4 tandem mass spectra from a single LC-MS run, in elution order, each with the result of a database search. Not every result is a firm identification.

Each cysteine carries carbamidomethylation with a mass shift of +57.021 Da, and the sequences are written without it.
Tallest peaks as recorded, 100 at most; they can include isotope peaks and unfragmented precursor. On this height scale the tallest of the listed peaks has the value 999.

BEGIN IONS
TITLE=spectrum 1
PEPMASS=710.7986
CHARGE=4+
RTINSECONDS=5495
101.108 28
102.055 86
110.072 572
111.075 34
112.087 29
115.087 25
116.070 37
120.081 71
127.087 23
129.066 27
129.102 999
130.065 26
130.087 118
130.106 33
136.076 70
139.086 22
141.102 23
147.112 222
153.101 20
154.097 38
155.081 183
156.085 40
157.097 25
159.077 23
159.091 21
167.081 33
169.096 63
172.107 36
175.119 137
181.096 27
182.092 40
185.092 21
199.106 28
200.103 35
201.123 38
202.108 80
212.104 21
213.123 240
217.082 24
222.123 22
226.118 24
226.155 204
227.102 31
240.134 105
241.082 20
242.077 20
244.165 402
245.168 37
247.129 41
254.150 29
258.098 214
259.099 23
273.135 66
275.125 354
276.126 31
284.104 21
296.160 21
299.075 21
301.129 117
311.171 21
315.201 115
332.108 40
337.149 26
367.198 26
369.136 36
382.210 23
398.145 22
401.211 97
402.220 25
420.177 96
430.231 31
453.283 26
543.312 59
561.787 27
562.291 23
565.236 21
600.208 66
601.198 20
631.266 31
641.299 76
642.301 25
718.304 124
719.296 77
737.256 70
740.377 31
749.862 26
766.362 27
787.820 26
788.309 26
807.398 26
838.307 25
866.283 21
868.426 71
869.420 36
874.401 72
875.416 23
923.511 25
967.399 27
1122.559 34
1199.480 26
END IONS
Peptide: HHY[+79.9663]DSDEKSETREN[+0.9840]GVTDDLDAPK via the M+1 peak (confidence 75%) / HHYDS[+79.9663]DEKSETRENGVTDDLDAPK via the M+2 peak (confidence 10%) / something else (confidence 15%)
Fragment matches (top candidate):
y1 +K	147.112
y2 +P	244.165
y3 +A	315.201
y4 +D	430.231
y5 +L	543.312
y14++	766.362
b2 +HH	275.125
y1-H2O	129.102
y1-NH3	130.087
y2-H2O	226.155
a2	247.129
SDE internal	332.108
K immonium	101.108
E immonium	102.055
H immonium	110.072
R-NH3 immonium	112.087
Y immonium	136.076
H immonium isotope	111.075
y1-H2O isotope	130.106
y2 isotope	245.168
b2 isotope	276.126

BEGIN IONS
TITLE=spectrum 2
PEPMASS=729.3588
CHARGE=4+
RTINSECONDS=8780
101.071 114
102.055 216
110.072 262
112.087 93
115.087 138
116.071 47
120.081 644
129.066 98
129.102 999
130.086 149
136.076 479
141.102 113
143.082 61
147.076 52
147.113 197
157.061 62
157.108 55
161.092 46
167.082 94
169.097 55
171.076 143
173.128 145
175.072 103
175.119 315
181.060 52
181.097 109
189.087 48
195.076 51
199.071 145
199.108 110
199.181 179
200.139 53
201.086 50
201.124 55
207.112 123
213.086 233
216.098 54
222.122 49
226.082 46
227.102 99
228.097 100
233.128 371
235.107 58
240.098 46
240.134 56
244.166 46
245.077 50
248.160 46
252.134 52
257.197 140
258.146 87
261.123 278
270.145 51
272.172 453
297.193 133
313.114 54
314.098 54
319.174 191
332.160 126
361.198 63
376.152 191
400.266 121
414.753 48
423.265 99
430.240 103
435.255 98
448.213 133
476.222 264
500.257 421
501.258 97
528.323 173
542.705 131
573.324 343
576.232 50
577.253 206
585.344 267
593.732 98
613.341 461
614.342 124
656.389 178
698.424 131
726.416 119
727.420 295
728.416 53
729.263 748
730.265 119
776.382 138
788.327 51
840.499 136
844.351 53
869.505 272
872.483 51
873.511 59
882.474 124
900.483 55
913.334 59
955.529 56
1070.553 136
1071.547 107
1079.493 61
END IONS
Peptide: KKKPDYLPY[+79.9663]AEDESVDDLAQQKPR via the M+1 peak (confidence 50%) / KKKPDYLPYAEDES[+79.9663]VDDLAQQKPR via the M+1 peak (confidence 25%) / KKKPDY[+79.9663]LPYAEDESVDDLAQQKPR via the M+1 peak (confidence 15%)
The fragments leave the site open.
Fragment matches (top candidate):
y1 +R	175.119
y2 +P	272.172
y3 +K	400.266
y4 +Q	528.323
y5 +Q	656.389
y6 +A	727.420
y7 +L	840.499
y8 +D	955.529
y9 +D	1070.553
b2 +KK	257.197
b2++	129.102
b7	873.511
y1-H2O	157.108
PDY internal	376.152
Q immonium	101.071
E immonium	102.055
R-NH3 immonium	112.087
Y immonium	136.076
y9 isotope	1071.547

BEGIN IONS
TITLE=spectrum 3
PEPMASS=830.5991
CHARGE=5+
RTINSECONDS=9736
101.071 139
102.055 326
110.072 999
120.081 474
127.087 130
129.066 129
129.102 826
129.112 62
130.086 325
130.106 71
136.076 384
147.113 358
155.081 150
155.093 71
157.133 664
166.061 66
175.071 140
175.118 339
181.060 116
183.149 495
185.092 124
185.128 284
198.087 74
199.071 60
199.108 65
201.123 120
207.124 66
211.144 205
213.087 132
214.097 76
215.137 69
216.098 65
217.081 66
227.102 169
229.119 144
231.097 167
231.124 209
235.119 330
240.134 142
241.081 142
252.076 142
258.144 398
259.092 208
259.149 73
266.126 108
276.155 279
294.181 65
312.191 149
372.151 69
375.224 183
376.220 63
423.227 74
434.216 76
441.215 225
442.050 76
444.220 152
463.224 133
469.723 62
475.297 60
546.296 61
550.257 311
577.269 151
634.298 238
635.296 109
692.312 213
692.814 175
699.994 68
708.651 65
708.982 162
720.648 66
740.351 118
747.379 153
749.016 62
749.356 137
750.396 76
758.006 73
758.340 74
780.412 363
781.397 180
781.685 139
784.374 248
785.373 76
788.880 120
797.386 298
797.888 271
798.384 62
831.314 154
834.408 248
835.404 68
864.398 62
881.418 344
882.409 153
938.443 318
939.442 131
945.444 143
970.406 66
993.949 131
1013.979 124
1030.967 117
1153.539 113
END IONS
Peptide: ALSGPEPAKDNVEDRT[+79.9663]PEHFALVPLTESQGPPHSGSGSR via the M+2 peak (confidence 50%) / ALS[+79.9663]GPEPAKDNVEDRTPEHFALVPLTESQGPPHSGSGSR via the M+2 peak (confidence 30%) / ALS[+79.9663]GPEPAKDN[+0.9840]VEDRTPEHFALVPLTESQGPPHSGSGSR via the M+1 peak (confidence 5%)
Fragment matches (top candidate):
y1 +R	175.118
y5	463.224
y6 +S	550.257
y8 +PH	784.374
y9 +P	881.418
y9++	441.215
y10 +G	938.443
y10++	469.723
y12 +SQ	1153.539
y12++	577.269
y14++ +TE	692.312
y16++ +PL	797.386
b2 +AL	185.128
b18++	993.949
b19+++ +H	708.651
y9-NH3	864.398
y15-NH3++	740.351
y16-NH3++	788.880
a2	157.133
LSG-H2O internal	240.134
LSG internal	258.144
PLT-H2O internal	294.181
PLT internal	312.191
Q immonium	101.071
E immonium	102.055
H immonium	110.072
F immonium	120.081
LSG internal isotope	259.149
y14++ isotope	692.814
b19+++ isotope	708.982
y8 isotope	785.373
y16++ isotope	797.888
y16++ 2nd isotope	798.384
y10 isotope	939.442

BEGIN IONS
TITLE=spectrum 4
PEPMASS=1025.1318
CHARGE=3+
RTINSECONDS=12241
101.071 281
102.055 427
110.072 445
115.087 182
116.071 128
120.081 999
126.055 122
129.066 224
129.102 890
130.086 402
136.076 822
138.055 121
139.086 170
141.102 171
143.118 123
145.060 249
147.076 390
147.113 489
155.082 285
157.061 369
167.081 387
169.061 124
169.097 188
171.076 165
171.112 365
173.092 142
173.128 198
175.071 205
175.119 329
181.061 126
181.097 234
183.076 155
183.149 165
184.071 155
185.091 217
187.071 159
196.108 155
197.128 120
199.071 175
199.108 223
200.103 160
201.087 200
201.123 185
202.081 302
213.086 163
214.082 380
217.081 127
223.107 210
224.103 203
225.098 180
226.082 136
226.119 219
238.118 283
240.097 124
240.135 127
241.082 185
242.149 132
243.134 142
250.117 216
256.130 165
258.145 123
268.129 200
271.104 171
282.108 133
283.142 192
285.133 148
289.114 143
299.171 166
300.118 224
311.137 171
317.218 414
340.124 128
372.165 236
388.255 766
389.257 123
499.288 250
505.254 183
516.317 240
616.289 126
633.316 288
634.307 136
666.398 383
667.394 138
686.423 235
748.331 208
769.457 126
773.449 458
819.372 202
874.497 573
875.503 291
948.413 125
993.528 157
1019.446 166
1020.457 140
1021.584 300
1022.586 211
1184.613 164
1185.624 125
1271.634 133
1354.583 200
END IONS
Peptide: SSGGSGGGPLSHFYSGS[+79.9663]PTSYFTSGLQAGLK via the M+2 peak (confidence 30%) / SSGGSGGGPLS[+79.9663]HFYSGSPTSYFTSGLQAGLK via the M+2 peak (confidence 25%) / SSGGSGGGPLSHFYS[+79.9663]GSPTSYFTSGLQAGLK via the M+2 peak (confidence 10%) / SSGGSGGGPLSHFYSGSPTS[+79.9663]YFTSGLQAGLK via the M+2 peak (confidence 10%) / something else (confidence 25%)
The fragments leave the site open.
Fragment matches (top candidate):
y1 +K	147.113
y3 +GL	317.218
y4 +A	388.255
y5 +Q	516.317
y7 +GL	686.423
y8 +S	773.449
y9 +T	874.497
b2 +SS	175.071
b4 +GG	289.114
y1-H2O	129.102
y1-NH3	130.086
y5-NH3	499.288
b2-H2O	157.061
b3-H2O	214.082
b4-H2O	271.104
a2	147.076
SGG-H2O internal	184.071
SGG internal	202.081
SGL-H2O internal	240.135
AGL internal	242.149
SGL internal	258.145
GLQ internal	299.171
SHF internal	372.165
Q immonium	101.071
H immonium	110.072
F immonium	120.081
Y immonium	136.076
y4 isotope	389.257
y9 isotope	875.503

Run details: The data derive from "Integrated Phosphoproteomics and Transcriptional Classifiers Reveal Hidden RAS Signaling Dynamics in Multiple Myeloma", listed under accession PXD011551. Organism: Homo sapiens. Experimental condition: health: multiple myeloma; strain: MM.1S; extract: phosphopeptide enrichment (Fe3+-IMAC). The enzyme used for digestion was trypsin. Recorded with HCD fragmentation (instrument: Q Exactive Plus).